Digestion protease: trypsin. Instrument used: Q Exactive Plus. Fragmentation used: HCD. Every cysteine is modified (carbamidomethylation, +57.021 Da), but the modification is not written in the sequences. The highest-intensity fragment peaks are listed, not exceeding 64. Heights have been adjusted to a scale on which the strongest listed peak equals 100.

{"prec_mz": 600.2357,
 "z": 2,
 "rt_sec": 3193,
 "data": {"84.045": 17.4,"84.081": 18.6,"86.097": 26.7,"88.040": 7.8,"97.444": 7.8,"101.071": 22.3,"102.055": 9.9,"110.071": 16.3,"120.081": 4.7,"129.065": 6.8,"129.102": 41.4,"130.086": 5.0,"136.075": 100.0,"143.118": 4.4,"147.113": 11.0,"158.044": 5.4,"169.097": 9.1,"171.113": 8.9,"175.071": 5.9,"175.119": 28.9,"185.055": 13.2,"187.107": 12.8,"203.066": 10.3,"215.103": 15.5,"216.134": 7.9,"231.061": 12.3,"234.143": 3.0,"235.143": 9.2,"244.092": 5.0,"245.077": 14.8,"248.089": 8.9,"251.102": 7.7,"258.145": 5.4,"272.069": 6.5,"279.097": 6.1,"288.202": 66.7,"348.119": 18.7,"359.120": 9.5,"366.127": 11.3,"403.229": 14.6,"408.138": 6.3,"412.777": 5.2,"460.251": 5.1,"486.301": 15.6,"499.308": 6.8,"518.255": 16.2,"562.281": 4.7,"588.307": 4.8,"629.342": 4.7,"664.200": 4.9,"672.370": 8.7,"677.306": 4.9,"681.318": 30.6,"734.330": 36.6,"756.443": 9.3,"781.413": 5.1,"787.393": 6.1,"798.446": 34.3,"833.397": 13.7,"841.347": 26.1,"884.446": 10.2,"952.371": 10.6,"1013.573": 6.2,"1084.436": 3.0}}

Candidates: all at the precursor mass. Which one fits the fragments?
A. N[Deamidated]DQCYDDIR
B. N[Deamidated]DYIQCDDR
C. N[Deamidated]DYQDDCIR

Answer: A
b and y ions matched to peaks: 9 for A, 3 for B and 4 for C.

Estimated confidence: 0.98
Assignments: 175.12 [y(1)]; 288.20 [y(2)]; 403.23 [y(3)]; 518.26 [y(4)]; 681.32 [y(5)]; 841.35 [y(6)]; 1084.44 [y(8)]; 231.06 [b(2)]; 359.12 [b(3)]; 664.20 [b(5)-H2O]; 88.04 [a(1)]; 203.07 [a(2)]; 244.09 [DQ internal]; 251.10 [YD-CO internal]; 279.10 [YD internal]; 84.05 [Q-NH3 immonium]; 86.10 [L/I immonium]; 101.07 [Q immonium]; 136.08 [Y immonium]